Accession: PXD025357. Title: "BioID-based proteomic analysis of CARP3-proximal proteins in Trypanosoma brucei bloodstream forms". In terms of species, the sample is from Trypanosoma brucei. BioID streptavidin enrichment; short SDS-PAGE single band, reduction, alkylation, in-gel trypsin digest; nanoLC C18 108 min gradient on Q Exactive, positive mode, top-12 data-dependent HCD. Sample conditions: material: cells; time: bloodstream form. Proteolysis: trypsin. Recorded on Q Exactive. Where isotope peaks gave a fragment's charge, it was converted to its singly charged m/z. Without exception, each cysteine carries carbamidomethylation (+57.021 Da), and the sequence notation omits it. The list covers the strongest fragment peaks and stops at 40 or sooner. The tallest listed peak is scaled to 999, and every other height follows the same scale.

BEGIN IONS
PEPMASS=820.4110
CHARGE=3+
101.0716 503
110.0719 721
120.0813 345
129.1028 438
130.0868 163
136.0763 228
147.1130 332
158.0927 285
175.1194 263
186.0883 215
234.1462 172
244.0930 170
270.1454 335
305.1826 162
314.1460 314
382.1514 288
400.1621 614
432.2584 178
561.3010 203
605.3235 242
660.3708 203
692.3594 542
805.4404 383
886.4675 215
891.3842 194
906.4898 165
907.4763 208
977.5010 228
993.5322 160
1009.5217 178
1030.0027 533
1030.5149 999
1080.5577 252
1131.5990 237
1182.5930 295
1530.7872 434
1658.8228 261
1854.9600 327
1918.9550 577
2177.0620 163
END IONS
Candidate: NAQQVM(ox)LQAQEATQ(deam)QLVEKER (about even); alternatively NAQQVM(ox)LQAQEATQQ(deam)LVEKER (about even)
The peaks do not settle the modification site.
Protein's organism: Trypanosoma brucei | Measured neutral mass: 2458.211 Da
Assigned peaks, taking the likeliest candidate: imm. Q (101.0716), a2 (158.0927), y1 (175.1194), b2 (186.0883), b3 (314.1460), y3 (432.2584), y4 (561.3010), y5 (660.3708), y15(2+) (886.4675), y17(2+) (1009.5217), y9 (1131.5990), y13 (1530.7872), y14 (1658.8228), y16-CH4SO (1854.9600), y16 (1918.9550)